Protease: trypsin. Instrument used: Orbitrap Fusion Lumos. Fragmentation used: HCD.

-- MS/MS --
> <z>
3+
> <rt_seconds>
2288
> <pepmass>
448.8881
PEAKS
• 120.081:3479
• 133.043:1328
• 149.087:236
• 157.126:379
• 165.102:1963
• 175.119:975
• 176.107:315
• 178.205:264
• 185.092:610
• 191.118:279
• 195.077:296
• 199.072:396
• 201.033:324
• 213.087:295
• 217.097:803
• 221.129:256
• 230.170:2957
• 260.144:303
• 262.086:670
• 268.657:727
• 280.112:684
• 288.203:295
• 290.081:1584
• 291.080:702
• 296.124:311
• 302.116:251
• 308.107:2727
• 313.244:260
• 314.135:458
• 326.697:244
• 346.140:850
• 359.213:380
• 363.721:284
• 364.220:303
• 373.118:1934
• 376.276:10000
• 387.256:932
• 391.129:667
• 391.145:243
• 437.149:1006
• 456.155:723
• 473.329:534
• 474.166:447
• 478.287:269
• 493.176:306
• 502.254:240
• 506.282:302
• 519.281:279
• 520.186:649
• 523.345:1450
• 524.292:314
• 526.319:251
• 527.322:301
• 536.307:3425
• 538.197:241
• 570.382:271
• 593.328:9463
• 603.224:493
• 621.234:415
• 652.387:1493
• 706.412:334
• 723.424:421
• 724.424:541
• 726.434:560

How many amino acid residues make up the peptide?
Peptide length = 9 residues.

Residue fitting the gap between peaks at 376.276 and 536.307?
The gap comes to 160.031. The residue that fits is cysteine (C) with carbamidomethylation, residue mass 160.031.

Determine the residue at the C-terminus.
K, that is, lysine.

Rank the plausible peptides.
FC(+57.02)ETTIGC(+57.02)K(+229.16) [very strong, 99%]

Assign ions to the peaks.
376.276 y1 | 593.328 y3 | 120.081 imm(F) | 536.307 y2 | 230.170 whole tag | 308.107 b2 | 373.118 int. C(+57.02)ET-H2O | 290.081 int. C(+57.02)E | 133.043 imm(C(cam)) | 437.149 b3 | 268.657 y2++ | 280.112 a2 | 262.086 int. C(+57.02)E-CO | 391.129 int. C(+57.02)ET | 520.186 b4-H2O | 621.234 b5-H2O | 706.412 y4 | 260.144 y2-NH3++ | 519.281 y7++ | 538.197 b4

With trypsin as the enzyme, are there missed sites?
Missed sites: 0.